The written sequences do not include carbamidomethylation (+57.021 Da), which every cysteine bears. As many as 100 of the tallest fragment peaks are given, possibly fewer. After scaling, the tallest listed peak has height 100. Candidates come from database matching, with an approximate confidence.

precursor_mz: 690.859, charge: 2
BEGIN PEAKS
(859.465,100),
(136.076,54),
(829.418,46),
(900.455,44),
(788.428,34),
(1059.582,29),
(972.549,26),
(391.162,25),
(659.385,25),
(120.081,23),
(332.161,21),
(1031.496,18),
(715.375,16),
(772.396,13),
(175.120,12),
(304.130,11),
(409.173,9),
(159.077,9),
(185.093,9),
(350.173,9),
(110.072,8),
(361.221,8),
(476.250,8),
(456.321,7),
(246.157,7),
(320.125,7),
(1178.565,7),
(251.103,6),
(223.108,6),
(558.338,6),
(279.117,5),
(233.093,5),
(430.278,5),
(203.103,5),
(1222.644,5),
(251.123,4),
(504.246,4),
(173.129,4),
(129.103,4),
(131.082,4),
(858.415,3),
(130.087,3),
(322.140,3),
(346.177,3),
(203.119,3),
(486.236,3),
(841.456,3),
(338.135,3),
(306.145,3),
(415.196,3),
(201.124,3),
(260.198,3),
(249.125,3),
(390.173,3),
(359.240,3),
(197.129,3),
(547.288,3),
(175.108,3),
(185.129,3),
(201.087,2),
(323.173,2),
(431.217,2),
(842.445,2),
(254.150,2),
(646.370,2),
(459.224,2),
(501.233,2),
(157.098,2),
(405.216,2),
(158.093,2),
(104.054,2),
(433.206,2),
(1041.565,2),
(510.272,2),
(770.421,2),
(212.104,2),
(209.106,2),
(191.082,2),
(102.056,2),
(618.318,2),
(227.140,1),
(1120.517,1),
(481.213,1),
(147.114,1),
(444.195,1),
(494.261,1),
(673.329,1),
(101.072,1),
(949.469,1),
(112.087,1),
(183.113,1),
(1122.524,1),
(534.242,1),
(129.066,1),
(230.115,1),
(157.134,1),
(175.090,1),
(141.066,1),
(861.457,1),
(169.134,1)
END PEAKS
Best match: ASYSIAETQAIAR - 0.99
Chemical formula: C59H97N17O21; Theoretical neutral mass: 1379.7045 Da; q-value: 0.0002
Annotation:
- 175.120: y_1
- 246.157: y_2
- 359.240: y_3
- 430.278: y_4
- 558.338: y_5
- 659.385: y_6
- 788.428: y_7
- 859.465: y_8
- 972.549: y_9
- 1059.582: y_10
- 1222.644: y_11
- 159.077: b_2
- 322.140: b_3
- 409.173: b_4
- 158.093: y_1-NH3
- 770.421: y_7-H2O
- 841.456: y_8-H2O
- 842.445: y_8-NH3
- 1041.565: y_10-H2O
- 141.066: b_2-H2O
- 304.130: b_3-H2O
- 391.162: b_4-H2O
- 504.246: b_5-H2O
- 131.082: a_2
- 157.134: int(IA-CO)
- 173.129: int(SI-CO)
- 183.113: int(SI-H2O)
- 185.129: int(IA)
- 201.087: int(AE)
- 201.124: int(SI)
- 212.104: int(TQ-H2O)
- 223.108: int(SY-CO)
- 230.115: int(TQ)
- 233.093: int(SY-H2O)
- 251.103: int(SY)
- 320.125: int(SYS-H2O)
- 338.135: int(SYS)
- 101.072: imm(Q)
- 102.056: imm(E)
- 112.087: imm(R-NH3)
- 136.076: imm(Y)

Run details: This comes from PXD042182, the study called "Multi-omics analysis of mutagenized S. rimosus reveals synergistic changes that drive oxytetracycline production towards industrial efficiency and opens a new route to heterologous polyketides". Sample organism: Streptomyces rimosus subsp. rimosus. Sample conditions: material: cells. Protease for the digest: trypsin. The experiment used Q Exactive HF as its mass spectrometer. Note that fragments of known charge are reported as if singly charged.